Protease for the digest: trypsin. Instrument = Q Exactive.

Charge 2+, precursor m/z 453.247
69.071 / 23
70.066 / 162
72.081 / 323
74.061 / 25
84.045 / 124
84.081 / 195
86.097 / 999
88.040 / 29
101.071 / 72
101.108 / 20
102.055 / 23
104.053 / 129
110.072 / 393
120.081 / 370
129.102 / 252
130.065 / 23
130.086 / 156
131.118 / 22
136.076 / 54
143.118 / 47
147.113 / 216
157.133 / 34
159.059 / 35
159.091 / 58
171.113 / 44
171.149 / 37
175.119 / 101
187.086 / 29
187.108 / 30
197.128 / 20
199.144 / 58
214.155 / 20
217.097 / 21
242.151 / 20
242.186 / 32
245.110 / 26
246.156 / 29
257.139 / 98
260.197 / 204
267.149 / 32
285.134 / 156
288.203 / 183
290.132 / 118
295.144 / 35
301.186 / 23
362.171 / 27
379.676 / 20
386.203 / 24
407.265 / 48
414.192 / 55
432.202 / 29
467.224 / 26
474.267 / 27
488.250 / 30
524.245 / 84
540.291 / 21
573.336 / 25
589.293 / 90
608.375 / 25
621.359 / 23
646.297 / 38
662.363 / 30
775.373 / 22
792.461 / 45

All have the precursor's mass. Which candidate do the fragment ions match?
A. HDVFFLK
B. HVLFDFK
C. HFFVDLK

C (HFFVDLK).

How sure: high, 95%
Fragment ions: 72.08 is immonium V | 84.08 is immonium K-NH3 | 86.10 is immonium L/I | 88.04 is immonium D | 101.11 is immonium K | 110.07 is immonium H | 120.08 is immonium F | 129.10 is y1-H2O | 130.09 is y1-NH3 | 147.11 is y1 | 242.19 is y2-H2O | 257.14 is a2 | 260.20 is y2 | 267.15 is int FF-CO | 285.13 is b2 | 295.14 is int FF | 362.17 is int FVD | 414.19 is b3-H2O | 432.20 is b3 | 621.36 is y5 | 646.30 is b5